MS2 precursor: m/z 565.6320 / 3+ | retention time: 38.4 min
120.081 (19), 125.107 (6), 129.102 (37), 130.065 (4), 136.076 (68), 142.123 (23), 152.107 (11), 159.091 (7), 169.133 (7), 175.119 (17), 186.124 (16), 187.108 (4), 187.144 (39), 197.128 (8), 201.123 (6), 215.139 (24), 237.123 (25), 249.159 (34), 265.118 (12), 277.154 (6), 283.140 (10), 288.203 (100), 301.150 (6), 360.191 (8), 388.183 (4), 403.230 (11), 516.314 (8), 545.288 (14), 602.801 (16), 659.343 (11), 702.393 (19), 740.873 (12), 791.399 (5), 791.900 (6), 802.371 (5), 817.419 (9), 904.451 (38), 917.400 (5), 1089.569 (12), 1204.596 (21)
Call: LTYIDGKSDWIDLR
Probability correct: 99%
PTMs: none; Error: +3.9 ppm; Matched intensity: 80%; Backbone bonds with an ion: 12 of 13; Source protein: dUTP diphosphatase (dut, C7GGC8); Position in protein: 18-31; Residues whose order the peaks leave open: G6-K7
Fragment ions:
y1: 175.119
y2: 288.203
y3: 403.230
y4: 516.314
y5: 702.393
y6: 817.419
y7: 904.451
y9: 1089.569
y9++: 545.288
y10: 1204.596
y10++: 602.801
y11++: 659.343
y12++: 740.873
y13++: 791.399
b2: 215.139
b2-H2O: 197.128
b3-H2O: 360.191
a2: 187.144
internal GK: 186.124
internal TY-CO: 237.123
internal YI-CO: 249.159
internal TY: 265.118
internal YI: 277.154
internal DGK: 301.150
internal DGKS: 388.183
imm. Y: 136.076
imm. W: 159.091
y13++ iso1: 791.900

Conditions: The sample was obtained from Roseburia intestinalis L1-82. Recorded for this sample: strain: L1-82; genome: PRJNA30005; medium: YCFA with 0.5% glucose; time: mid-exponential phase. The proteins had been digested by trypsin. MS instrument: Q Exactive | fragmentation: HCD.